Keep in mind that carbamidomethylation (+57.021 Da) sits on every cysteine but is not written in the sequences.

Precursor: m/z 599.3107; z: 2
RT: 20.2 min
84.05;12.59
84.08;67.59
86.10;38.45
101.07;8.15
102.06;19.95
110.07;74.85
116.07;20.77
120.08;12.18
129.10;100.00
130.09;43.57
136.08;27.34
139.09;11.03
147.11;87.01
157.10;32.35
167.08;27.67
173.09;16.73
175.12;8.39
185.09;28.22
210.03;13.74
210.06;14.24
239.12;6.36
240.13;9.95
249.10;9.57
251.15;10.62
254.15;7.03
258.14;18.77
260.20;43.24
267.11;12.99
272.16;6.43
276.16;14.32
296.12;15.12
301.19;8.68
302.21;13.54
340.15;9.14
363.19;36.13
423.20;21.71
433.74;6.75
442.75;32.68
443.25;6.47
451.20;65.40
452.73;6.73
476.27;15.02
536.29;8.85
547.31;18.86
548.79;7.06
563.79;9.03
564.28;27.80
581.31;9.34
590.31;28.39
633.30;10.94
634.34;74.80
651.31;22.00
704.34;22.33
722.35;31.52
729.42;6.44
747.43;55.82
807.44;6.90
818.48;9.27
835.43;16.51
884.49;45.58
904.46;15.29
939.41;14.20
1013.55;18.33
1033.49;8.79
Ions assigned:
147.11	y1
276.16	y2
363.19	y3
476.27	y4
547.31	y5
634.34	y6
747.43	y7
884.49	y8
442.75	y8^2+
185.09	b2
451.20	b4
564.28	b5
651.31	b6
722.35	b7
835.43	b8
129.10	y1-H2O
130.09	y1-NH3
258.14	y2-H2O
729.42	y7-H2O
433.74	y8-H2O^2+
167.08	b2-H2O
296.12	b3-H2O
633.30	b6-H2O
704.34	b7-H2O
904.46	b9-H2O
452.73	b9-H2O^2+
1033.49	b10-H2O
157.10	a2
423.20	a4
536.29	a5
807.44	a8
590.31	parent-H2O^2+
239.12	EH-CO internal
249.10	EH-H2O internal
251.15	HL internal
254.15	LSA-H2O internal
267.11	EH internal
272.16	LSA internal
84.05	imm E-H2O
84.08	imm K-NH3
86.10	imm L/I
102.06	imm E
110.07	imm H
Sequence: [+26.0157]-ASEHLSALSEK
Reliability: favoured

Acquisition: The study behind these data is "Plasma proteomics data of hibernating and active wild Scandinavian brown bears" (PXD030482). organism=Ursus arctos arctos. Conditions of this sample: material: blood plasma (EDTA); extract: 50K MWCO filter permeate. The digest was prepared with trypsin. Fragmentation: HCD; instrument: Q Exactive HF.